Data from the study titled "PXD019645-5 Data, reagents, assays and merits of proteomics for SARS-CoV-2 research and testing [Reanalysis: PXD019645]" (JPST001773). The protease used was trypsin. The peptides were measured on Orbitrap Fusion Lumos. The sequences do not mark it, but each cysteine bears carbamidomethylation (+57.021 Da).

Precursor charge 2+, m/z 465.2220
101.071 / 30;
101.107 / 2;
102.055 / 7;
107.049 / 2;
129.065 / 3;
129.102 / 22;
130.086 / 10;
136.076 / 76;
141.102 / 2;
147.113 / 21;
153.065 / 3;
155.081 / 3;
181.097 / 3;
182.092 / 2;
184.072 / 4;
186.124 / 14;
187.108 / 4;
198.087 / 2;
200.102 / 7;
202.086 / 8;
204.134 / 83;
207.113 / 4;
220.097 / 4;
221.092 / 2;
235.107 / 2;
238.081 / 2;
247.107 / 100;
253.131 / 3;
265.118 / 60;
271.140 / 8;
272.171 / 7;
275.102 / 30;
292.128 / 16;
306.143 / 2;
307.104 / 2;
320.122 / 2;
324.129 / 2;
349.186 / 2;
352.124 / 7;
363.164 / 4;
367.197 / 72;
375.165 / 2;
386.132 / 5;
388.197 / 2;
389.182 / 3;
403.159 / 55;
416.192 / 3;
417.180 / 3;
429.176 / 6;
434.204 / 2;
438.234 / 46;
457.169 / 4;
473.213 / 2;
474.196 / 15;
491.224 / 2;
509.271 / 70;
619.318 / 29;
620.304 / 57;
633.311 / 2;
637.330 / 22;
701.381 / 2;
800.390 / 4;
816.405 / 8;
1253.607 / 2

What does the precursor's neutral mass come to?
The m/z less the proton mass (1.00728), all multiplied by 2, is 928.429 Da.

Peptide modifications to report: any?
None to report.

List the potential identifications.
- EYQAAYGK - 0.99

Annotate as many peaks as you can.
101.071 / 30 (immonium Q);
101.107 / 2 (immonium K);
102.055 / 7 (a1+);
107.049 / 2 (unassigned);
129.065 / 3 (unassigned);
129.102 / 22 (y1-H2O+);
130.086 / 10 (y1-NH3+);
136.076 / 76 (immonium Y);
141.102 / 2 (unassigned);
147.113 / 21 (y1+);
153.065 / 3 (unassigned);
155.081 / 3 (unassigned);
181.097 / 3 (unassigned);
182.092 / 2 (unassigned);
184.072 / 4 (unassigned);
186.124 / 14 (y2-H2O+);
187.108 / 4 (y2-NH3+);
198.087 / 2 (unassigned);
200.102 / 7 (internal QA);
202.086 / 8 (unassigned);
204.134 / 83 (y2+);
207.113 / 4 (internal AY-CO);
220.097 / 4 (unassigned);
221.092 / 2 (internal YG);
235.107 / 2 (internal AY);
238.081 / 2 (unassigned);
247.107 / 100 (unassigned);
253.131 / 3 (unassigned);
265.118 / 60 (a2+);
271.140 / 8 (internal QAA);
272.171 / 7 (unassigned);
275.102 / 30 (b2-H2O+);
292.128 / 16 (internal YQ);
306.143 / 2 (internal AAY);
307.104 / 2 (unassigned);
320.122 / 2 (unassigned);
324.129 / 2 (unassigned);
349.186 / 2 (y3-H2O+);
352.124 / 7 (unassigned);
363.164 / 4 (internal YQA);
367.197 / 72 (y3+);
375.165 / 2 (unassigned);
386.132 / 5 (unassigned);
388.197 / 2 (unassigned);
389.182 / 3 (unassigned);
403.159 / 55 (b3-H2O+);
416.192 / 3 (unassigned);
417.180 / 3 (unassigned);
429.176 / 6 (unassigned);
434.204 / 2 (internal YQAA);
438.234 / 46 (y4+);
457.169 / 4 (unassigned);
473.213 / 2 (unassigned);
474.196 / 15 (b4-H2O+);
491.224 / 2 (unassigned);
509.271 / 70 (y5+);
619.318 / 29 (unassigned);
620.304 / 57 (y6-NH3+);
633.311 / 2 (unassigned);
637.330 / 22 (y6+);
701.381 / 2 (unassigned);
800.390 / 4 (y7+);
816.405 / 8 (unassigned);
1253.607 / 2 (unassigned)

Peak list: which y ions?
y1, y2, y3, y4, y5, y6 and y7.

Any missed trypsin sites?
No.

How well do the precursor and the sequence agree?
The calculated m/z comes out at 465.2218, for an error of +0.4 ppm.

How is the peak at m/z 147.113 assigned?
What appears at m/z 147.113 is y1+, namely the last residue (K), charge 1+.